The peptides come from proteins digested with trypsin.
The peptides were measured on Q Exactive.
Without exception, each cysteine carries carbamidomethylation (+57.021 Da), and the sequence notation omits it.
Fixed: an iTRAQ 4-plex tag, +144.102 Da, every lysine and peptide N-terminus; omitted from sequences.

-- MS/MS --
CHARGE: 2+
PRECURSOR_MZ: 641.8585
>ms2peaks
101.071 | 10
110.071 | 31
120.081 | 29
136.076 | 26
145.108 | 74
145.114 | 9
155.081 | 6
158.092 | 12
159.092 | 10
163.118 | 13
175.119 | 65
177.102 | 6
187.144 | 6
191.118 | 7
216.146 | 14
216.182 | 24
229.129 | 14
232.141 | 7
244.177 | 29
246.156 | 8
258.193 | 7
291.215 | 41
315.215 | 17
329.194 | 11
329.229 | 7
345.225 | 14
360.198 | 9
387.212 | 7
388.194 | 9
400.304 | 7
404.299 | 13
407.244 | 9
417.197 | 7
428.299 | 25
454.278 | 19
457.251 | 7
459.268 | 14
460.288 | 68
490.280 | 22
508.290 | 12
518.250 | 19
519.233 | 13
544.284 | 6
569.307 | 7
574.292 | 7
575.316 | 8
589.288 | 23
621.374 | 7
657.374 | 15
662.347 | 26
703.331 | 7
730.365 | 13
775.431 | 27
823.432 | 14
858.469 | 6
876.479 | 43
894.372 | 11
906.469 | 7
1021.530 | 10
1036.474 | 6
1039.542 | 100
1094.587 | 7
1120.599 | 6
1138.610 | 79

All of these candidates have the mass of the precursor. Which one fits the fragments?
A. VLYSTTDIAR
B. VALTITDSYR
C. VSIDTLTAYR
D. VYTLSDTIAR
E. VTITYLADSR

Answer: D (VYTLSDTIAR). Matched b and y ions stand at 5 for A, 5 for B, 3 for C, 13 for D and 4 for E.

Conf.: high, 99%
Fragment ions:
175.119,y1 +R
246.156,y2 +A
460.288,y4 +TI
575.316,y5 +D
662.347,y6 +S
775.431,y7 +L
876.479,y8 +T
1039.542,y9 +Y
244.177,b1 +V
407.244,b2 +Y
508.290,b3 +T
621.374,b4 +L
823.432,b6 +SD
158.092,y1-17
229.129,y2-17
858.469,y8-18
1021.530,y9-18
490.280,b3-18
906.469,b7-18
216.182,a1
417.197,internal TLSD
136.076,immonium Y
145.108,cleaved tag